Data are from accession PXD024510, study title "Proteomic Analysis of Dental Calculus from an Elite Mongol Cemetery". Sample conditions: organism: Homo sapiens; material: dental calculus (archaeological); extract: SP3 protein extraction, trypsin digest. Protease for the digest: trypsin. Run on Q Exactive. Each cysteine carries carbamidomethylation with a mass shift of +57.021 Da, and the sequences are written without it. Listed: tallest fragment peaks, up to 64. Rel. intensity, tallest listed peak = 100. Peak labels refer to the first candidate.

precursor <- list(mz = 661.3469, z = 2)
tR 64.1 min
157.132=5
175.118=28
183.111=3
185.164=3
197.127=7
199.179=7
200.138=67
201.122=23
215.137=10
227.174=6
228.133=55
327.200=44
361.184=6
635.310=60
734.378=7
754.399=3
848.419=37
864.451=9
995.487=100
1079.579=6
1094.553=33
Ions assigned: 175.118 -> y1 +R, 635.310 -> y5, 734.378 -> y6 +V, 848.419 -> y7 +N, 995.487 -> y8 +F, 1094.553 -> y9 +V, 228.133 -> b2 +NL, 327.200 -> b3 +V, 200.138 -> a2, 197.127 -> internal-VP, 361.184 -> internal-VFN
Suggested sequence: NLVFNVPSFER
Posterior probability: 99%
Molecular formula: C61H92N16O17 | Calculated monoisotopic mass: 1320.6826 Da | Precursor mass error: -2.6 ppm | Backbone bonds with an ion: 6 of 10 | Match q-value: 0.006 | Neutral mass: 1320.679 Da